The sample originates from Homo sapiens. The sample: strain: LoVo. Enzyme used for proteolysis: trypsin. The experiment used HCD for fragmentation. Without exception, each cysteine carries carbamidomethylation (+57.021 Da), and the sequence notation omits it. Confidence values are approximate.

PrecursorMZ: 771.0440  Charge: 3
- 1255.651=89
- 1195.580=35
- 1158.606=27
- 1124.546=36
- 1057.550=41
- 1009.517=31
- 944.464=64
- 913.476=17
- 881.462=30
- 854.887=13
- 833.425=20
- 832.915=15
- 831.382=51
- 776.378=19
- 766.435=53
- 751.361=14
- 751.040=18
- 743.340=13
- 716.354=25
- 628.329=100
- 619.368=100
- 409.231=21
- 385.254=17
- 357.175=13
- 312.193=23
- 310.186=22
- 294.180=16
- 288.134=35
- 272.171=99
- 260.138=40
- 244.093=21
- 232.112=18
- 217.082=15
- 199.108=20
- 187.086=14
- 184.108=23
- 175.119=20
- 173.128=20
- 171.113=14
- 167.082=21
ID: (carb)-QMSEKLNELADQDFPLHPR 99%
Modifications: carbamylation on the N-terminus
Chemical formula: C99H155N29O33S
Calculated monoisotopic mass: 2310.1063 Da
Mass error: +1.7 ppm
Matched intensity: 40%
Cleavages seen: 11 of 18
Protein: Tripartite motif-containing protein 2 (TRIM2, Q9C040)
Residues: 276-294
Measured neutral mass: 2310.110 Da
Residues whose order the peaks leave open: Q1-K5, N7-L9, P15-L16
What each peak is: y5 619.37, y2 272.17, y6 766.44, y9 1124.55, y10 1195.58, y8 1009.52, y7 881.46, y5²⁺ 310.19, y3 409.23, y1 175.12, y13²⁺ 776.38, y14²⁺ 832.92, b6-NH3 743.34, internal LNE 357.18